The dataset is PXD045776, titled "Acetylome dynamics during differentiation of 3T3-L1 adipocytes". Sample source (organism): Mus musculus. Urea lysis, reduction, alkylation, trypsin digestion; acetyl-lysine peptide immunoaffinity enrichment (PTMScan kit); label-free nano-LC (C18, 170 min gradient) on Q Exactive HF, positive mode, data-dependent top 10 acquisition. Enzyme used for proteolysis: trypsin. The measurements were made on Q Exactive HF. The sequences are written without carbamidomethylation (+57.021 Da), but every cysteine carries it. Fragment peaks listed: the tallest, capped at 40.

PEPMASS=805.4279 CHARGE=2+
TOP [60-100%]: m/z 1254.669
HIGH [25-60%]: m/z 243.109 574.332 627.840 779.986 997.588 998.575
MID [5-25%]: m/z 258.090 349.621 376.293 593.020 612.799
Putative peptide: GANLPCPGK[Acetyl]VGSAALR (90%)
Mods: acetylation on K9 | Molecular formula: C68H116N22O21S | Calculated monoisotopic mass: 1608.8406 Da | Explained intensity: 67% | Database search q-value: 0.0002 | Protein: Treacle protein (Tcof1, O08784) | Residues: 460-475 | Species: Mus musculus | Residues whose order the peaks leave open: G1-N3, P5-C6, P7-V10, G11-R16
Assigned peaks:
- y12, 1254.669
- b3, 243.109
- y10, 997.588
- y12(2+), 627.840
- y6, 574.332
- internal PC, 258.090